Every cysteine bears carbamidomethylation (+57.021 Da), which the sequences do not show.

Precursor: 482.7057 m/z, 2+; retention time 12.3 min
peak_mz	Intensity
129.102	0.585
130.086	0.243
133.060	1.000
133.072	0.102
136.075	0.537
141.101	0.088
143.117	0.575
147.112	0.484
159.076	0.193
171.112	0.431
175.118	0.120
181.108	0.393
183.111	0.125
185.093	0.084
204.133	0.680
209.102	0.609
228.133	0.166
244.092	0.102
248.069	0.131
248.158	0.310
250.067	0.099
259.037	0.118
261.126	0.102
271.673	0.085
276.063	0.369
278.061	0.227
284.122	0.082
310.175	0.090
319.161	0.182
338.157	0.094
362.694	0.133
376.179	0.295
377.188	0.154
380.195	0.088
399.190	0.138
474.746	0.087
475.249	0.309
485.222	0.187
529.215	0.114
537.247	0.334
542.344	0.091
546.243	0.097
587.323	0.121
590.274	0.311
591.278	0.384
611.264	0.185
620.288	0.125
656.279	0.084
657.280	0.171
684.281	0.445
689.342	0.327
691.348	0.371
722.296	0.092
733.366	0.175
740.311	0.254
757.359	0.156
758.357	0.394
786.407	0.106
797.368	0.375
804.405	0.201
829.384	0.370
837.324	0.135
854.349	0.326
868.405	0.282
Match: DCVDVGDGK 99%
Calculated monoisotopic mass: 963.3968 Da | Precursor error: +0.1 ppm | Precursor neutral mass: 963.397 Da | Stretches of unproven order: D1-C2
Labelled peaks: 129.102 = y1-H2O | 130.086 = y1-NH3 | 147.112 = y1 | 204.133 = y2 | 248.069 = a2 | 276.063 = b2 | 319.161 = y3 | 376.179 = y4 | 475.249 = y5 | 590.274 = y6 | 689.342 = y7

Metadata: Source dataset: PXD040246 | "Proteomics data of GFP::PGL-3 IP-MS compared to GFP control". The sample analysed here came from Caenorhabditis elegans. Sample conditions: material: embryos; treatment: heat stress (26 °C); extract: GFP-Trap immunoprecipitation. Protein digestion was performed with trypsin. Acquired on Orbitrap Exploris 480 with HCD.